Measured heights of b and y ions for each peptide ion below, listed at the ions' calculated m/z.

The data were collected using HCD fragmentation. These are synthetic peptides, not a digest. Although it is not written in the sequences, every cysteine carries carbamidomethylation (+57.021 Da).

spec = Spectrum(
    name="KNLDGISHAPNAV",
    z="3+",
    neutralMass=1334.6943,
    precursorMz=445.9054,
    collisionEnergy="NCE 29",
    peak_list=[(118.09,60,"y1"),(189.12,16,"y2"),(243.15,3,"b2"),(356.23,4,"b3"),(433.23,18,"y9^2"),(468.75,33,"b9^2"),(471.26,8,"y5"),(517.27,11,"b10^2"),(528.28,23,"b5"),(574.30,100,"b11^2"),(609.81,58,"b12^2"),(641.36,6,"b6"),(695.35,3,"y7"),(728.39,4,"b7"),(865.45,6,"y9"),(936.49,26,"b9")]
)

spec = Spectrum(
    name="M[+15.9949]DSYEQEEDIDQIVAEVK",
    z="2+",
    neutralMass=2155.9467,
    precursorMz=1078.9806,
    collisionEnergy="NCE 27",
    peak_list=[(147.11,14,"y1"),(246.18,42,"y2"),(263.07,69,"b2"),(350.10,46,"b3"),(375.22,29,"y3"),(446.26,100,"y4"),(513.16,18,"b4"),(545.33,81,"y5"),(642.21,48,"b5"),(658.41,26,"y6"),(758.38,3,"y13^2"),(770.27,24,"b6"),(786.47,23,"y7"),(899.31,22,"b7"),(901.50,63,"y8"),(904.43,2,"y15^2"),(947.95,2,"y16^2"),(1014.58,28,"y9"),(1028.35,16,"b8"),(1129.61,52,"y10"),(1143.38,14,"b9"),(1256.46,12,"b10"),(1258.65,62,"y11"),(1371.49,4,"b11"),(1387.70,65,"y12"),(1515.75,48,"y13"),(1612.63,9,"b13"),(1644.80,34,"y14"),(1711.70,5,"b14"),(1782.74,2,"b15"),(1807.86,14,"y15"),(1894.89,4,"y16"),(1911.78,3,"b16")]
)

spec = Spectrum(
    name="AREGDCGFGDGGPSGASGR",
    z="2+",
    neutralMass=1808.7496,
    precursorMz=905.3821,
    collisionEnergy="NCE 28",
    peak_list=[(175.12,3,"y1"),(228.15,1,"b2"),(319.17,2,"y3"),(357.19,4,"b3"),(529.24,52,"b5"),(688.34,1,"y8"),(689.27,2,"b6"),(745.36,100,"y9"),(860.39,4,"y10"),(893.36,2,"b8"),(917.41,4,"y11"),(950.38,1,"b9"),(1065.41,73,"b10"),(1121.50,1,"y13"),(1281.53,28,"y14"),(1453.58,1,"y16")]
)

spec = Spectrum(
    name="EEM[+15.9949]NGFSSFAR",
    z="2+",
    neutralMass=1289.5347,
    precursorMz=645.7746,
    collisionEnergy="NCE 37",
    peak_list=[(175.12,32,"y1"),(246.16,21,"y2"),(259.09,7,"b2"),(393.22,19,"y3"),(406.13,4,"b3"),(480.26,41,"y4"),(567.29,100,"y5"),(714.36,35,"y6"),(771.38,59,"y7"),(885.42,46,"y8"),(1032.46,3,"y9")]
)

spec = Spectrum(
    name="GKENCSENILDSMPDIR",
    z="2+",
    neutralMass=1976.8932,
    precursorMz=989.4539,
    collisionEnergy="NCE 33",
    peak_list=[(175.12,19,"y1"),(186.12,14,"b2"),(288.20,100,"y2"),(315.17,10,"b3"),(429.21,12,"b4"),(500.28,32,"y4"),(589.24,4,"b5"),(630.78,4,"b11^2"),(631.32,6,"y5"),(718.36,42,"y6"),(833.38,30,"y7"),(919.36,6,"b8"),(946.47,45,"y8"),(1032.44,6,"b9"),(1059.55,13,"y9"),(1173.59,14,"y10"),(1260.55,26,"b11"),(1302.64,7,"y11"),(1389.67,16,"y12"),(1549.70,4,"y13")]
)

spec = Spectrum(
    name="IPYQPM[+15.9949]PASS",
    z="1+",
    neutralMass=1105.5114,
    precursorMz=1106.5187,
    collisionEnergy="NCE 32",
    peak_list=[(211.14,9,"b2"),(361.17,92,"y4"),(374.21,9,"b3"),(502.27,57,"b4"),(508.21,5,"y5"),(599.32,5,"b5"),(605.26,100,"y6"),(733.32,5,"y7"),(746.35,28,"b6"),(914.44,5,"b8"),(993.43,10,"y9"),(1001.48,4,"b9")]
)

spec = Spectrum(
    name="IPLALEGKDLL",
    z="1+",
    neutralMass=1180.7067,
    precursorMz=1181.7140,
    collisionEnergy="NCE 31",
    peak_list=[(211.14,23,"b2"),(324.23,9,"b3"),(395.27,74,"b4"),(488.31,11,"y4"),(508.35,23,"b5"),(545.33,25,"y5"),(637.39,41,"b6"),(674.37,25,"y6"),(694.41,15,"b7"),(787.46,17,"y7"),(822.51,46,"b8"),(858.49,15,"y8"),(937.54,100,"b9"),(1050.62,64,"b10"),(1068.63,29,"y10")]
)

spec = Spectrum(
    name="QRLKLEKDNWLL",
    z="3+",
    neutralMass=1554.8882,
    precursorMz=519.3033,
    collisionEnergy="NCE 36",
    peak_list=[(132.10,88,"y1"),(245.19,23,"y2"),(285.17,21,"b2"),(320.22,12,"b5^2"),(384.74,11,"b6^2"),(398.25,13,"b3"),(448.79,20,"b7^2"),(506.30,23,"b8^2"),(526.35,68,"b4"),(563.32,37,"b9^2"),(639.43,14,"b5"),(656.36,100,"b10^2"),(768.47,45,"b6"),(896.57,20,"b7"),(1011.59,15,"b8"),(1125.64,14,"b9")]
)

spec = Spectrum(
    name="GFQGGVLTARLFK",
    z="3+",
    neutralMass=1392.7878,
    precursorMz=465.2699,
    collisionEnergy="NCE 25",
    peak_list=[(147.11,4,"y1"),(205.10,20,"b2"),(294.18,3,"y2"),(333.16,5,"b3"),(368.23,6,"y6^2"),(390.18,1,"b4"),(424.77,18,"y7^2"),(474.31,3,"y8^2"),(502.82,10,"y9^2"),(531.33,100,"y10^2"),(563.37,1,"y4"),(595.36,83,"y11^2"),(634.40,5,"y5"),(735.45,13,"y6"),(848.54,8,"y7"),(1004.63,1,"y9")]
)

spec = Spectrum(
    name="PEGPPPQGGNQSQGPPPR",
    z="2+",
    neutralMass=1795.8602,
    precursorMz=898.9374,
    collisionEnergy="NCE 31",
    peak_list=[(175.12,2,"y1"),(227.10,4,"b2"),(272.17,4,"y2"),(284.12,14,"b3"),(369.22,6,"y3"),(381.18,12,"b4"),(466.28,13,"y4"),(478.23,8,"b5"),(523.30,15,"y5"),(651.36,5,"y6"),(660.33,14,"y13^2"),(703.34,8,"b7"),(708.85,75,"y14^2"),(738.39,8,"y7"),(757.38,100,"y15^2"),(760.36,3,"b8"),(785.89,53,"y16^2"),(850.41,3,"y17^2"),(866.45,5,"y8"),(931.43,2,"b10"),(980.49,5,"y9"),(1037.51,12,"y10"),(1059.49,1,"b11"),(1094.53,28,"y11"),(1222.59,5,"y12"),(1274.58,1,"b13"),(1319.65,39,"y13"),(1331.60,2,"b14"),(1416.70,45,"y14"),(1513.75,3,"y15"),(1570.77,3,"y16")]
)